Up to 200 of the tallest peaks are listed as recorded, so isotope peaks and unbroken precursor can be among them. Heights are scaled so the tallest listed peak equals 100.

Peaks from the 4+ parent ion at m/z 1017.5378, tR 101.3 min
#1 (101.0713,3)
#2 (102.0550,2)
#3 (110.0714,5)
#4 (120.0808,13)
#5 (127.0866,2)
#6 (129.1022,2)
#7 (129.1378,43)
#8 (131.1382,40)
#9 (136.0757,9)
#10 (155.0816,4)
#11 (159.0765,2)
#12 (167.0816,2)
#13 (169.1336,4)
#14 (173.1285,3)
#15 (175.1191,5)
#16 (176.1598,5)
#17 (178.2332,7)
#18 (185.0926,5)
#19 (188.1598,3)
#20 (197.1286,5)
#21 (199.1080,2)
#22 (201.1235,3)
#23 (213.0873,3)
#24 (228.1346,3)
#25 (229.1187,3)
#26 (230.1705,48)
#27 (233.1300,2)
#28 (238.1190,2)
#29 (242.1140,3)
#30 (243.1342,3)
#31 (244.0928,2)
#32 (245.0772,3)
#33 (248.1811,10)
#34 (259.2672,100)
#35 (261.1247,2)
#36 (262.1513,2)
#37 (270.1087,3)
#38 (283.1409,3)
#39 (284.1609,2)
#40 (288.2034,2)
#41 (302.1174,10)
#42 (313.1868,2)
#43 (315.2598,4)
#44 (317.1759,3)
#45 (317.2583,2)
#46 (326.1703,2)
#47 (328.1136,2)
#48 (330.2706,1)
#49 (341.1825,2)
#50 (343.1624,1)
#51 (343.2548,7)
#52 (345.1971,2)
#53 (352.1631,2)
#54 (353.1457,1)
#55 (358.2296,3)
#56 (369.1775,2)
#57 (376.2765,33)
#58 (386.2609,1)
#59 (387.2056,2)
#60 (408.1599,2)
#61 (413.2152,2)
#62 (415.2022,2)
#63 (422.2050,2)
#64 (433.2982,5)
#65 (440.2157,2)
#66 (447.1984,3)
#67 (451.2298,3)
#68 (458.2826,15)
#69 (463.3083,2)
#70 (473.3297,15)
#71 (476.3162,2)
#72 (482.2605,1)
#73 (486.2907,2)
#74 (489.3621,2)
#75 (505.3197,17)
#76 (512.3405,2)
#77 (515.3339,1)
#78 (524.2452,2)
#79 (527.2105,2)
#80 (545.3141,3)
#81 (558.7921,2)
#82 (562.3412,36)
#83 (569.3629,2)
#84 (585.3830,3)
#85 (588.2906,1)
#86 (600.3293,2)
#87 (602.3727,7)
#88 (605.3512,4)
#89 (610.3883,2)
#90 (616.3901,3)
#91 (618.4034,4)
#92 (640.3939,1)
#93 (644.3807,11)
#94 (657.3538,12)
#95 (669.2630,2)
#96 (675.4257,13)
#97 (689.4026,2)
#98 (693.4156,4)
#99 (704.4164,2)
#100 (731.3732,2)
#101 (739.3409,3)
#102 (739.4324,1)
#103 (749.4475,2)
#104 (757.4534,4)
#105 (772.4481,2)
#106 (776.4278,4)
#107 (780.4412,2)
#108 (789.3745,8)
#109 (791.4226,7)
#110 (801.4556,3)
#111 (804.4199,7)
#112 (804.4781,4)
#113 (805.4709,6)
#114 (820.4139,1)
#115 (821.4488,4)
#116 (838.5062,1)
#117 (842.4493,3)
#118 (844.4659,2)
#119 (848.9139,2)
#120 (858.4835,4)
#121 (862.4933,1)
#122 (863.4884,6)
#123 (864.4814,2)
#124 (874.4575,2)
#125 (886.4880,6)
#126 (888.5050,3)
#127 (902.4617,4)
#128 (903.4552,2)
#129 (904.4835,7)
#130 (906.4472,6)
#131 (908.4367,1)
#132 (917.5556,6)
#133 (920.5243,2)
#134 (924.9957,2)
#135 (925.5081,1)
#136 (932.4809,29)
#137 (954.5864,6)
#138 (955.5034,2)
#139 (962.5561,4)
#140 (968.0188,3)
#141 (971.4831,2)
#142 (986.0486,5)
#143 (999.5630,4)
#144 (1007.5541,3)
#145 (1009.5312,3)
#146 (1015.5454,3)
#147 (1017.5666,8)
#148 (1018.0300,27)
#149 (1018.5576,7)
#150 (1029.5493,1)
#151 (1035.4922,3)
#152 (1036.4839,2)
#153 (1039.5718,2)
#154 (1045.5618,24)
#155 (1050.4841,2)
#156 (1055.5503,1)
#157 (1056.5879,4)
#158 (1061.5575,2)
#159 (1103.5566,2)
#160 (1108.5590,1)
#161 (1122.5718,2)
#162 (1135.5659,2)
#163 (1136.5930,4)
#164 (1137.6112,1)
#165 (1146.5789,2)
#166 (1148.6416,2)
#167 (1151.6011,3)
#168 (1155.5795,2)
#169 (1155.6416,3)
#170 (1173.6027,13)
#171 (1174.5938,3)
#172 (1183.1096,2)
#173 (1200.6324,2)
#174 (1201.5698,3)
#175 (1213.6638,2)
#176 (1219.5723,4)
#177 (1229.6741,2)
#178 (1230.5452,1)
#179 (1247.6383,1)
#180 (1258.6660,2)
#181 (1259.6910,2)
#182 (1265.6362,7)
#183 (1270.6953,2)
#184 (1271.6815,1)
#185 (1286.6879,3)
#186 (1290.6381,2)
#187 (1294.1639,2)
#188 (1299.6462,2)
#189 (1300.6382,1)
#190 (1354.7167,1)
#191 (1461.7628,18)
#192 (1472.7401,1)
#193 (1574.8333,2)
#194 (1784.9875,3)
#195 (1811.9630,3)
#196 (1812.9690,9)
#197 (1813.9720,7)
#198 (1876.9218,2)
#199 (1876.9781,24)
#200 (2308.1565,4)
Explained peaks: 376.2765 y(1) +K(+229.16), 505.3197 y(2) +E, 562.3412 y(3) +G, 675.4257 y(4) +L, 917.5556 y(6) +LE, 343.2548 b(1) +(+229.16)-I, 458.2826 b(2) +N(+0.98), 545.3141 b(3) +S, 644.3807 b(4) +V, 791.4226 b(5) +M(+15.99), 906.4472 b(6) +D, 1035.4922 b(7) +E, 1876.9781 b(14), 842.4493 b(6)-CH4SO, 1219.5723 b(9)-H2O, 1812.9690 b(14)-CH4SO, 315.2598 a(1), 616.3901 a(4), 244.0928 internal GEG, 283.1409 internal AGPG, 343.1624 internal GEGV, 512.3405 internal PGK(+229.16), 569.3629 internal GPGK(+229.16), 102.0550 immonium E, 120.0808 immonium F, 230.1705 tag ion, 129.1378 reporter ion, 131.1382 reporter ion, 1813.9720 b(14)-CH4SO iso1
Candidate: (+229.16)-IN(+0.98)SVM(+15.99)DETTAGPGK(+229.16)PFGEGVN(+0.98)ASLTSLLELGEK(+229.16)
How sure: 70%
Other candidates: (+229.16)-IN(+0.98)SVM(+15.99)DETTAGPGK(+229.16)PFGEGVNASLTSLLELGEK(+229.16) isolated at M+1, 20%
From protein: Putative dipeptidase YtjP (ytjP, O34944)
Residues: 24-56

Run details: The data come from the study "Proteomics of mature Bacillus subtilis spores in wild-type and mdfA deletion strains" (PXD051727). Species of origin: Bacillus subtilis PY79. Recorded for this sample: strain: PY79; material: mature spores; extract: high pH reversed-phase peptide fraction; fraction: 4. Digestion protease: trypsin. Instrument of acquisition: Orbitrap Fusion.